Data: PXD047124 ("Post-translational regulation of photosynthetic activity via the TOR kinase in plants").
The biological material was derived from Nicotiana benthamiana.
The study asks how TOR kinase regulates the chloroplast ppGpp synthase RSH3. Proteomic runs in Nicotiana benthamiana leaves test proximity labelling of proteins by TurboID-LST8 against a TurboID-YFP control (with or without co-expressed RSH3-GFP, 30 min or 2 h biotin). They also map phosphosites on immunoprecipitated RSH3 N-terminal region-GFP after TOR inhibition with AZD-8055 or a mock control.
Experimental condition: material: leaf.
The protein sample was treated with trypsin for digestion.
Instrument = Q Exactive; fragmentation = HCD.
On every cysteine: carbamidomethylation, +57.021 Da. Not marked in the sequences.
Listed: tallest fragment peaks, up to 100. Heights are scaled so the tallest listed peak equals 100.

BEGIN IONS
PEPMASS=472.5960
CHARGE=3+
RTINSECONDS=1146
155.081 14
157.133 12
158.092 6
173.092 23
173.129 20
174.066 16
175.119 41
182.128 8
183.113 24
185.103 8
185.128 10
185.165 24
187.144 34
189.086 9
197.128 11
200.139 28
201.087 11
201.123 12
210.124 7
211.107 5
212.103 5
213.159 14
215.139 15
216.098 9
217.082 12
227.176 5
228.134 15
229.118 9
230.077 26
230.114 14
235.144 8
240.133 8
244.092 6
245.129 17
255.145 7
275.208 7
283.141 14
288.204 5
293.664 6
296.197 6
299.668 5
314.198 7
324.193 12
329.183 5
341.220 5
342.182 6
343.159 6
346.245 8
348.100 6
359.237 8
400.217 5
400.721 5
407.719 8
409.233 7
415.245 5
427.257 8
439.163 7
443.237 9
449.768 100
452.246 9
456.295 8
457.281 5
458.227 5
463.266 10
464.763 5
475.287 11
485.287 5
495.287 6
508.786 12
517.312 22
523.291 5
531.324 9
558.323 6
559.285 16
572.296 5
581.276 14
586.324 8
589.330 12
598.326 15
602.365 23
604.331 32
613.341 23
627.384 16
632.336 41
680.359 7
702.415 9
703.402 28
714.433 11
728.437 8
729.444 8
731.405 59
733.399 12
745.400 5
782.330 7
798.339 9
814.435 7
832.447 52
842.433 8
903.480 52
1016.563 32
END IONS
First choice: ATQVLAEVEEAKK
Confidence: 99%
Modified residues: none
Molecular formula: C61H106N16O22
Monoisotopic mass: 1414.7668 Da
Precursor mass error: -0.4 ppm
Share of listed intensity explained: 28%
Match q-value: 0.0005
Termini: one end was not made by the enzyme
Order not shown by the fragments: A1-T2
Marked peaks: 155.081 b2-H2O | 173.092 b2 | 275.208 y2 | 283.141 b3-H2O | 293.664 y5-H2O++ | 329.183 internal TQV | 341.220 internal QVL | 346.245 y3 | 400.217 b4 | 407.719 y7-H2O++ | 443.237 y8-H2O++ | 452.246 y8++ | 457.281 y4-H2O | 458.227 internal EEAK | 475.287 y4 | 508.786 y9++ | 558.323 y10++ | 586.324 y5-H2O | 604.331 y5 | 613.341 y11-H2O++ | 703.402 y6 | 814.435 y7-H2O | 832.447 y7 | 903.480 y8 | 1016.563 y9